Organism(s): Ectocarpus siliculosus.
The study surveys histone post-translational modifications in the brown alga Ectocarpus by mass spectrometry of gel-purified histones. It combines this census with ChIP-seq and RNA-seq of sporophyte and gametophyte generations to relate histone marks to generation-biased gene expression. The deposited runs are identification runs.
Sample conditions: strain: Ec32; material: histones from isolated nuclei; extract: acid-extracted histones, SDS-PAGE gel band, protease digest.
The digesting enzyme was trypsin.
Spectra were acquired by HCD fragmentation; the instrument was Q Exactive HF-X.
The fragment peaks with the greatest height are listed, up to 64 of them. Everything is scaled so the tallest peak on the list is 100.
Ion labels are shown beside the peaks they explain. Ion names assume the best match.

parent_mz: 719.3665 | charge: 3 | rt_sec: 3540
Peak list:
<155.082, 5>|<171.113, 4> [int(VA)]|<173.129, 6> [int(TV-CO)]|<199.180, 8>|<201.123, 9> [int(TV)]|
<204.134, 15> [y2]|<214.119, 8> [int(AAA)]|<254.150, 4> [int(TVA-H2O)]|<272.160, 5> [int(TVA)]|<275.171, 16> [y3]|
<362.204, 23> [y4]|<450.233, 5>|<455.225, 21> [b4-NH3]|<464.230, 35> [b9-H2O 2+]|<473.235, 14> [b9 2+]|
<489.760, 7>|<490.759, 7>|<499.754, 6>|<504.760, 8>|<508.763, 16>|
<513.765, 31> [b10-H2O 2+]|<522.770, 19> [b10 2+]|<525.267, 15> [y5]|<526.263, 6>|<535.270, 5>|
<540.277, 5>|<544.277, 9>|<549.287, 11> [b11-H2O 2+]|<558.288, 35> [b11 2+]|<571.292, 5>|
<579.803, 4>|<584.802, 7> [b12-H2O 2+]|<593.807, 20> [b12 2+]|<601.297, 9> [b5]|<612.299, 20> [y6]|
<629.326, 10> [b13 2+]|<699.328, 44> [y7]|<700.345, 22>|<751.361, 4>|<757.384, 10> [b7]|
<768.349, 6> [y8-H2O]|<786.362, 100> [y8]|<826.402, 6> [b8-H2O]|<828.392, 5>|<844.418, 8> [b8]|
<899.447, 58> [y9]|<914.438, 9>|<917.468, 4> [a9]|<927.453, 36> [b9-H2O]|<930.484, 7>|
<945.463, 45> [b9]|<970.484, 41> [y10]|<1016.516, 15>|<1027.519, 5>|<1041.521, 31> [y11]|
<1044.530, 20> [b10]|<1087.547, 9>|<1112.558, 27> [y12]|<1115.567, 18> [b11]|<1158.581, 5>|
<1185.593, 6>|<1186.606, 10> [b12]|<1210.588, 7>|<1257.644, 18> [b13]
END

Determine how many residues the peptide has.
22 residues long.

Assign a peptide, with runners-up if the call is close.
#1 VSREEVGSTVAAALSSSYSAGK (0.99)